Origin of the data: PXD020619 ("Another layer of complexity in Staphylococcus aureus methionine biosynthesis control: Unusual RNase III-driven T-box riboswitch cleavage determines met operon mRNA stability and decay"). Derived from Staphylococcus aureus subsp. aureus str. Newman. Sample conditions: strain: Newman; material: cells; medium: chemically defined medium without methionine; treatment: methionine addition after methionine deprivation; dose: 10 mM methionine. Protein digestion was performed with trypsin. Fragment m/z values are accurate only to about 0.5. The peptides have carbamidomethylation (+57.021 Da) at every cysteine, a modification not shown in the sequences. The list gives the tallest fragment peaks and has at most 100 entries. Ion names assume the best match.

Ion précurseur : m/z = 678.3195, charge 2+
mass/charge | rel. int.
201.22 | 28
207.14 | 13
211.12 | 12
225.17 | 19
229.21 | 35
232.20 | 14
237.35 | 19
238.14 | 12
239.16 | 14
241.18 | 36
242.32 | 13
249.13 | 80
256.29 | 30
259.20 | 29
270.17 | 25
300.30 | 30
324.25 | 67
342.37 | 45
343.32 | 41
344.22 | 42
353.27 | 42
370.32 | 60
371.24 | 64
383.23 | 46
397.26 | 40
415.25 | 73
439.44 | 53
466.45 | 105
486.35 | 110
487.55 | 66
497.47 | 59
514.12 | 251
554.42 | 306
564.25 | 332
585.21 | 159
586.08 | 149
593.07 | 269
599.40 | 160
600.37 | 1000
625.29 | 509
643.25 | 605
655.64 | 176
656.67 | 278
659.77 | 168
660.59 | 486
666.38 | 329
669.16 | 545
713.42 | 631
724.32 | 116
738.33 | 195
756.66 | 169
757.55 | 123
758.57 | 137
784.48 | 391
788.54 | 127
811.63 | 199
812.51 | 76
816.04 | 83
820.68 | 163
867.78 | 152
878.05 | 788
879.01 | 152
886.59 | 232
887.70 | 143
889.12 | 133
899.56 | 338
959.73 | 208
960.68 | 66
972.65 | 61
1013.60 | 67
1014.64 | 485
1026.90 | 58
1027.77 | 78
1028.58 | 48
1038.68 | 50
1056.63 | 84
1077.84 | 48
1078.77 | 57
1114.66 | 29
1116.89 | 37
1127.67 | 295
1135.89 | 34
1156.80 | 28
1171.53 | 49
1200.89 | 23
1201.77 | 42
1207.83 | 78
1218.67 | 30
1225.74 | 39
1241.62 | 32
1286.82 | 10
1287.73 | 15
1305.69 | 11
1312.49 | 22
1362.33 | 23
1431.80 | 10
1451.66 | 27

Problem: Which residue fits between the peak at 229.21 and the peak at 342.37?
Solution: The gap amounts to 113.16; the matching residue is leucine or isoleucine (L/I) at residue mass 113.08.

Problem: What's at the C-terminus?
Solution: Arginine, R.

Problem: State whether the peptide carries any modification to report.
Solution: Yes (a heavy SILAC label on R12).

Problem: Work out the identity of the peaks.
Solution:
y2: 300.30
y3: 371.24
y4: 486.35
y5: 600.37
y6: 713.42
y7: 784.48
y8: 899.56
y9: 1014.64
y10: 1127.67
y10^2: 564.25
b2: 229.21
b3: 342.37
b10: 1056.63
b11: 1171.53
y3-H2O: 353.27
b3-H2O: 324.25
b4-H2O: 439.44
b5-H2O: 554.42
b10-H2O: 1038.68
a2: 201.22
p-H2O^2: 669.16

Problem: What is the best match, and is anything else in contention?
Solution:
#1 EVIDDAINDADR[Label:13C(6)15N(4)] 0.99

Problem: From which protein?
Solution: Acetyltransferase, GNAT family protein (NWMN_2033, A0A0H3K9N4), residues 41 to 52.

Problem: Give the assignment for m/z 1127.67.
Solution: m/z 1127.67 is identified as y10, representing the last 10 residues (IDDAINDADR), charge 1+.